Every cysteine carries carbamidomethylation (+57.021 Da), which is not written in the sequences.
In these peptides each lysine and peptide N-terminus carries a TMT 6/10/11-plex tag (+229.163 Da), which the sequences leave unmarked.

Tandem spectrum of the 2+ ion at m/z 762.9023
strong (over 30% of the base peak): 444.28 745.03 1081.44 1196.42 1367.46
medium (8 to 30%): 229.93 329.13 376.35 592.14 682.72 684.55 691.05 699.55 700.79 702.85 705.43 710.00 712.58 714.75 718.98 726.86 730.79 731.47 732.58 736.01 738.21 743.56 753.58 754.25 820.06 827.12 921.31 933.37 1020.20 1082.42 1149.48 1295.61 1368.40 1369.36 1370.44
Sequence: VDCSELSEK
Est. probability: 99%
Runners-up: n/a
Mods: only the fixed ones | Molecular formula: C58[13C]8H111N13[15N]2O23S | Calculated mass: 1523.7907 Da | Bond coverage: 8 of 8 | Organism: Saccharomyces cerevisiae | Precursor neutral mass: 1523.790 Da
Identified fragments: 1081.44 -> y7+, 444.28 -> b2+, 1196.42 -> y8+, 705.43 -> y4+, 820.06 -> b5+, 376.35 -> y1+, 1149.48 -> b8+, 592.14 -> y3+, 933.37 -> b6+, 921.31 -> y6+, 1082.42 -> y7+ isotope, 1020.20 -> b7+, 691.05 -> b4+, 329.13 -> b1+

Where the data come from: Organism of origin: Saccharomyces cerevisiae. MS2 resolution: low (0.5 m/z tolerance).